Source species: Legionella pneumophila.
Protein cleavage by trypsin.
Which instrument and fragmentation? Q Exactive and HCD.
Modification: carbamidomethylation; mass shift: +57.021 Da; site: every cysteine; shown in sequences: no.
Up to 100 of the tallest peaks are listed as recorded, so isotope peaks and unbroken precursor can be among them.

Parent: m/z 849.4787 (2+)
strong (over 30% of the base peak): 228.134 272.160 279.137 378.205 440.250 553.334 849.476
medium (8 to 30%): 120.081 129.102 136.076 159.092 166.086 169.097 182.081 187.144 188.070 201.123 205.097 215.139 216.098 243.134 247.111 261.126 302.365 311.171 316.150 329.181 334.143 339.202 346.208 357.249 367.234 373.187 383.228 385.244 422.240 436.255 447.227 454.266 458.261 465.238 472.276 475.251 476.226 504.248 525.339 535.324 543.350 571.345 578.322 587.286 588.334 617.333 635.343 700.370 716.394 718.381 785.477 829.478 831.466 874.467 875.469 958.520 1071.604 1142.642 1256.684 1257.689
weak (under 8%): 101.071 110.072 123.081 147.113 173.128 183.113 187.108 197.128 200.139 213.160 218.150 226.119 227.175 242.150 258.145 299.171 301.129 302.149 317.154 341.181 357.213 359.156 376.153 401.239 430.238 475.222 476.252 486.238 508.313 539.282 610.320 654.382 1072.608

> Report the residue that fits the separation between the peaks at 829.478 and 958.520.
The gap amounts to 129.042; the matching residue is glutamine (Q) with deamidation at residue mass 129.043.

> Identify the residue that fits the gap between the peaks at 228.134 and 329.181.
The distance between the peaks is 101.047, which fits the residue mass of threonine (T), 101.048.

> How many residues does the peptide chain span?
Residue count: 15.

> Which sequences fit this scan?
INTLNALQ[+0.9840]LQLEQAK [99%]

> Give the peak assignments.
147.113  y1+
218.150  y2+
346.208  y3+
475.251  y4+
588.334  y5+
716.394  y6+
829.478  y7+
958.520  y8+
1071.604  y9+
1142.642  y10+
1256.684  y11+
228.134  b2+
329.181  b3+
129.102  y1-H2O+
201.123  y2-NH3+
311.171  b3-H2O+
539.282  b5-NH3+
610.320  b6-NH3+
200.139  a2+
849.476  parent++
101.071  imm Q
476.252  y4+ 13C
1072.608  y9+ 13C
1257.689  y11+ 13C

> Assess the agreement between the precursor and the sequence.
A theoretical m/z of 849.4753 puts the error at +4.1 ppm.